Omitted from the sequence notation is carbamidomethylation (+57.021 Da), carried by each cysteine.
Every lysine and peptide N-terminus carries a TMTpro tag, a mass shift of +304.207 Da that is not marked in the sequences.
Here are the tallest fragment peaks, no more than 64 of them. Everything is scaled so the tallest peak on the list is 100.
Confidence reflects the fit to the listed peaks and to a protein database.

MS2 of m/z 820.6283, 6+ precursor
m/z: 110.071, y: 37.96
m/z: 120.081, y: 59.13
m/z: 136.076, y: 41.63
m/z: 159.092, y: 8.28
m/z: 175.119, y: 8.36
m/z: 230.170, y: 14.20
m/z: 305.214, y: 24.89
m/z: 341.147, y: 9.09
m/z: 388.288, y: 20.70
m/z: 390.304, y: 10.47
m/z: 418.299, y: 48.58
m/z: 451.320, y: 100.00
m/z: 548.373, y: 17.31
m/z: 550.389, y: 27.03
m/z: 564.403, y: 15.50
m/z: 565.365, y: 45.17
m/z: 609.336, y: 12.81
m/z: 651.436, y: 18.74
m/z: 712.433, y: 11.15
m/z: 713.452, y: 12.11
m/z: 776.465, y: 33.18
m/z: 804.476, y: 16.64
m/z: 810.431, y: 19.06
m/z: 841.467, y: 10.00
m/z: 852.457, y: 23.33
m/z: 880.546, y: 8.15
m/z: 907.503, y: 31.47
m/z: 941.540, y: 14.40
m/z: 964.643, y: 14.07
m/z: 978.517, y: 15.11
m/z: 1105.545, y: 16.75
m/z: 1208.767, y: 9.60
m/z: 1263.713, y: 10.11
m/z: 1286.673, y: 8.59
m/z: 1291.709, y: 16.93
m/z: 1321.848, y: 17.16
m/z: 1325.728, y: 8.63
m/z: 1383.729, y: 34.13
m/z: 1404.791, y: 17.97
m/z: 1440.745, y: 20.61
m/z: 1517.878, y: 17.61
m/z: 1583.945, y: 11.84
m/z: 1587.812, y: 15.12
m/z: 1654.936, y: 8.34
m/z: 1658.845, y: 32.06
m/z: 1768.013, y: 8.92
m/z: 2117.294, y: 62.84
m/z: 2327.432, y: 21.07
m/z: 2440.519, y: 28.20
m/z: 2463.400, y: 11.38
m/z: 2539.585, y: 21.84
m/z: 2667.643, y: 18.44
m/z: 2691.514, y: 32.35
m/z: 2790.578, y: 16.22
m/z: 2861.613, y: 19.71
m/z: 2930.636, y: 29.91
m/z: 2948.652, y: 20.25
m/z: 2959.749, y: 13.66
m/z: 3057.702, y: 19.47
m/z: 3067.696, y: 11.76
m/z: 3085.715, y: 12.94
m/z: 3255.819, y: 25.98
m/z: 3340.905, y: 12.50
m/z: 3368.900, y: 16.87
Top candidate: LNKPFLFDTKPLIVQYEVNFQNGIECGGAYVK
Estimated probability: 90%
Theoretical neutral mass: 4917.7249 Da; Precursor mass error: +0.2 ppm; Share of listed intensity explained: 39%; From protein: Calnexin (Canx, P35565); Protein positions: 136-167; Order not shown by the fragments: N2-K3, P4-F5, F7-D8, T9-K10, P11-L12, Y16-E17, V18-A29
Fragment ions: 120.081 is imm(F); 136.076 is imm(Y); 305.214 is intact tag; 390.304 is a1; 418.299 is b1; 451.320 is y1; 550.389 is y2; 713.452 is y3; 964.643 is b3; 1208.767 is b5; 1321.848 is b6; 1583.945 is b8; 2117.294 is b10; 2327.432 is b12; 2440.519 is b13; 2539.585 is b14; 2667.643 is b15; 2959.749 is b17

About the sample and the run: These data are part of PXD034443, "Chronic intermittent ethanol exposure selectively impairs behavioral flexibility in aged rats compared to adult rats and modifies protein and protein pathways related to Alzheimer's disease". The sample originates from Rattus norvegicus. Sample conditions: material: hippocampus; time: young adult (8 weeks old at start); tmt mix: ethanol gavage and water gavage rats; fraction: 21. Enzymatic digestion was performed using trypsin. The instrument in this experiment was Q Exactive HF.